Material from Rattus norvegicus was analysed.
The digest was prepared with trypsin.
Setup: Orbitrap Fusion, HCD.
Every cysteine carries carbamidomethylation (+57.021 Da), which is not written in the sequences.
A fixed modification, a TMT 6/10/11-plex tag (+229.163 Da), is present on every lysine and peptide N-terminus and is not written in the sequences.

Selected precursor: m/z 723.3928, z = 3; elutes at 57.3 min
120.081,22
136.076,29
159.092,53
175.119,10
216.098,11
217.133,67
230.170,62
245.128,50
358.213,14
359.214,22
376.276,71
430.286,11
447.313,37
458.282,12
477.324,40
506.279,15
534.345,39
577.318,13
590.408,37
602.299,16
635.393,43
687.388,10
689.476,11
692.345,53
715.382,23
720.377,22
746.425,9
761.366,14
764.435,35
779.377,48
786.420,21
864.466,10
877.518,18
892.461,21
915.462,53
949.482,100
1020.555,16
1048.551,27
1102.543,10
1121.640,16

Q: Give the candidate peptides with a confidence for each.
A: EENLAEWYSQVITK
Certainty: firm

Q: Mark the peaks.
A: imm(Y) 136.08 | imm(W) 159.09 | cleaved tag 230.17 | b1 359.21 | y1 376.28 | y2 477.32 | y3 590.41 | b3 602.30 | a4 687.39 | y4 689.48 | b4 715.38 | b5 786.42 | b6 915.46
Likely co-fragmented peptide: EFADSLGVPFLETSAK/3 at m/z 723.73, with y2 447.31 | b2 506.28 | y3 534.35 | b3 577.32 | y4 635.39 | b4 692.35 | y5 764.44 | b5 779.38 | y6 877.52 | b6 892.46 | b7 949.48 | b8 1048.55 | y8 1121.64